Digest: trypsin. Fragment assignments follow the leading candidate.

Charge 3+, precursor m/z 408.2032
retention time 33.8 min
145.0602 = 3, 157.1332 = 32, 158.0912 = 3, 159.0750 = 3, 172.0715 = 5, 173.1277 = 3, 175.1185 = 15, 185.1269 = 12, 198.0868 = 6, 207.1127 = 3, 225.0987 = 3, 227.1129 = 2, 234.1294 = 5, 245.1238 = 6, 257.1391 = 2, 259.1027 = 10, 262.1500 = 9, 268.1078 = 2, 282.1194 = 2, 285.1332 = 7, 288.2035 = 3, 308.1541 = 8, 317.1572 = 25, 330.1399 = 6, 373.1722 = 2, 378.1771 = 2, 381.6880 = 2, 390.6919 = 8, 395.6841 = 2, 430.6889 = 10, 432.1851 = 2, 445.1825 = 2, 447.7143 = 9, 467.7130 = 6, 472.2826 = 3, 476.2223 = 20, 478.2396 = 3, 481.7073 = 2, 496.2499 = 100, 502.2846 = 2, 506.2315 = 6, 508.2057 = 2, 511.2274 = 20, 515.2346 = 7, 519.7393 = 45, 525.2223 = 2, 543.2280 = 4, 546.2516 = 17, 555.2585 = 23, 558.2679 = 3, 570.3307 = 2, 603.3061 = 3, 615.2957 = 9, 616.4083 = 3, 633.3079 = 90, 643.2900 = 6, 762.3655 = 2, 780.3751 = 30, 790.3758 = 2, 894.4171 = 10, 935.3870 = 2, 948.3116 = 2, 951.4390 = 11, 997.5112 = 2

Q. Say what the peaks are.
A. y1 +R 175.1185, y2 +S 262.1500, y4 +SF 496.2499, y5 +H 633.3079, y5^2+ 317.1572, y6 +F 780.3751, y6^2+ 390.6919, y7 +N 894.4171, y7^2+ 447.7143, y8 +G 951.4390, y8^2+ 476.2223, y9^2+ +S 519.7393, y10^2+ +A 555.2585, b2 +LA 185.1269, y1-NH3 158.0912, y2-NH3 245.1238, y4-H2O 478.2396, y5-H2O 615.2957, y5-H2O^2+ 308.1541, y6-H2O 762.3655, y6-H2O^2+ 381.6880, y8-NH3^2+ 467.7130, y9-NH3^2+ 511.2274, y10-H2O^2+ 546.2516, a2 157.1332, int. SG 145.0602, int. AS 159.0750, int. GN 172.0715, int. HS 225.0987, int. FH-CO 257.1391, int. SGN 259.1027, int. FH 285.1332, int. ASGN 330.1399

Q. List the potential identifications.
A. LASGNFHSFSR (99%)

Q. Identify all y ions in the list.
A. y1, y2, y4, y5, y6, y7, y8, y9 and y10.